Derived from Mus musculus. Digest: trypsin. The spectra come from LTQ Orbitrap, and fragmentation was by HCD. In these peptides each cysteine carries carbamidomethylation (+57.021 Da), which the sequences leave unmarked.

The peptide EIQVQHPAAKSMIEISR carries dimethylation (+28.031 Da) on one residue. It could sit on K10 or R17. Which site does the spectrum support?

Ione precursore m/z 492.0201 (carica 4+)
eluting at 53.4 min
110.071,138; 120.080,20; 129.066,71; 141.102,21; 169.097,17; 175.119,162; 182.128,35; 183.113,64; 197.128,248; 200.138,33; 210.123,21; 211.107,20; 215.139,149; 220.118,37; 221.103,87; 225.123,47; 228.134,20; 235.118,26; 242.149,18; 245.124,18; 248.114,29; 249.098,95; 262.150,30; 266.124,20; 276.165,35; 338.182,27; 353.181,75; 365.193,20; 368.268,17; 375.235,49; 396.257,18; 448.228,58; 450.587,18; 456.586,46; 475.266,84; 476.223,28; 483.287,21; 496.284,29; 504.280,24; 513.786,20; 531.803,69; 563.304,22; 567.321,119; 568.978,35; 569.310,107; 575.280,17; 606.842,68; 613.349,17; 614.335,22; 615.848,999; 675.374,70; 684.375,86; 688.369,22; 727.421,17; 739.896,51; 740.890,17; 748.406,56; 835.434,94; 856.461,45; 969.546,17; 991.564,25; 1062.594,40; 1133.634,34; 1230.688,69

The ions y1 at 175.119, y3 at 375.235 and y7 at 835.434 fit K10 and not R17. Site = K10; peptide = EIQVQHPAAK[Dimethyl]SMIEISR.

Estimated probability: 0.90
Fragment ions: 110.071 imm(H); 141.102 internal-PA-CO; 169.097 internal-PA; 175.119 y1; 200.138 internal-QV-CO; 215.139 a2; 225.123 b2-H2O; 228.134 internal-QV; 235.118 internal-HP; 242.149 internal-IQ; 245.124 y2-NH3; 262.150 y2; 266.124 internal-QH; 353.181 b3-H2O; 365.193 internal-VQH; 375.235 y3; 456.586 y12+++; 496.284 y8++; 504.280 y4; 531.803 y9++; 567.321 y10++; 606.842 y11-H2O++; 614.335 internal-PAAK[Dimethyl]SM; 615.848 y11++; 675.374 y12-H2O++; 684.375 y12++; 739.896 y13-NH3++; 748.406 y6; 835.434 y7; 991.564 y8; 1062.594 y9; 1133.634 y10; 1230.688 y11